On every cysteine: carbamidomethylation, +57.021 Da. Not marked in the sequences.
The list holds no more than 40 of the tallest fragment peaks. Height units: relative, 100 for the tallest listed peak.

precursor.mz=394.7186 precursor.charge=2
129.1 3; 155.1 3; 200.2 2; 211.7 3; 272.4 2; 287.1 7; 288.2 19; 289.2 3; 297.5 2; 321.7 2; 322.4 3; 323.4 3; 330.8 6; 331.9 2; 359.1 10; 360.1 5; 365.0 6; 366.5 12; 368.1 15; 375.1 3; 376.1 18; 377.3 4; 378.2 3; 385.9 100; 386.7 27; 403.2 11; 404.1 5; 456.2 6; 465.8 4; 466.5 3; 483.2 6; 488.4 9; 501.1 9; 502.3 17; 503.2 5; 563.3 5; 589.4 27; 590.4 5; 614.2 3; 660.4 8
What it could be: {"AGASVDLR": "99%"}
Molecular formula: C32H57N11O12 | Share of listed intensity explained: 64% | Precursor neutral mass: 787.423 Da
Identified fragments:
ion	m/z
b2	129.1
b3	200.2
b4	287.1
y2	288.2
y7++	359.1
b5-H2O	368.1
precursor-H2O++	385.9
y3	403.2
b6-H2O	483.2
b6	501.1
y4	502.3
y4 iso1	503.2
y5	589.4
y5 iso1	590.4
b7	614.2
y6	660.4

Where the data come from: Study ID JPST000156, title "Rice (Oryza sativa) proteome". The biological material was derived from Oryza sativa. Sample details: material: undifferentiated cultured cells; extract: tryptic digest; fraction: IEF fraction 4. Cleaved with trypsin. MS/MS acquired on LTQ Orbitrap. Fragment tolerance: 0.5 m/z.